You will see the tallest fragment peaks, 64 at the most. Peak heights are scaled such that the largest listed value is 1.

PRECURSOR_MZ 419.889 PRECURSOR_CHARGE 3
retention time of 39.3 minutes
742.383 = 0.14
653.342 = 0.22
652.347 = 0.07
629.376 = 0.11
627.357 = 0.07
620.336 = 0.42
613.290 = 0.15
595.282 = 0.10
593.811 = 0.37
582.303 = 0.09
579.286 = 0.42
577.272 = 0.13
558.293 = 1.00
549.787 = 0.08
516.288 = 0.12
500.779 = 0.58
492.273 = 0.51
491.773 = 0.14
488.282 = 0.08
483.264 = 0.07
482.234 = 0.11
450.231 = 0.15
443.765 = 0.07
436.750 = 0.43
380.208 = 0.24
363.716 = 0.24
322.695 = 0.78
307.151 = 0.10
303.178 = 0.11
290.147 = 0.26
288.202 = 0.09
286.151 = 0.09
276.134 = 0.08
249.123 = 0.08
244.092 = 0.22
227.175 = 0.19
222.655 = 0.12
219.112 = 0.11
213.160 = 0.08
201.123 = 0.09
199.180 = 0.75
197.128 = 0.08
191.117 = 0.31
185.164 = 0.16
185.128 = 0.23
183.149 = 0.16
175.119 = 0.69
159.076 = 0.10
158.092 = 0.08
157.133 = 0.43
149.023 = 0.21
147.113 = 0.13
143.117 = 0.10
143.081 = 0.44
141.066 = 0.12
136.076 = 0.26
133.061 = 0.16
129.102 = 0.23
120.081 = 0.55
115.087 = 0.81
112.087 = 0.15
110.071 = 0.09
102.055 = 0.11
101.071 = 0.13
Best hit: AADQLDAEIRR
Chance of being right: 99%
Elemental formula: C51H88N18O19
Calculated mass: 1256.6473 Da
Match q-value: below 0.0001
Protein: J domain-containing protein (AXG93_2189s1230, A0A176WQV3)
Protein's organism: Marchantia polymorpha
Order not shown by the fragments: A7-E8, I9-R10
Ion assignments:
imm(Q) 101.07
imm(E) 102.06
imm(R-NH3) 112.09
a2 115.09
b2 143.08
y1-NH3 158.09
y1 175.12
y3++ 222.66
int. DQ 244.09
y5++ 322.70
y6++ 380.21
y7++ 436.75
y8-H2O++ 491.77
y8++ 500.78
y9++ 558.29
y10++ 593.81
y5-NH3 627.36
y6-NH3 742.38

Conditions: Sampled organism(s): Marchantia polymorpha. Experimental condition: run type: fraction series; material: thallus with rhizoids; pooled conditions: Tak-1, Tak-2, Mpfer-1, Mpmri-1; extract: strong cation exchange fractionation; fraction: SCX fraction 8. Digested with trypsin. Tandem mass spectra were obtained on Q Exactive Plus by means of HCD fragmentation.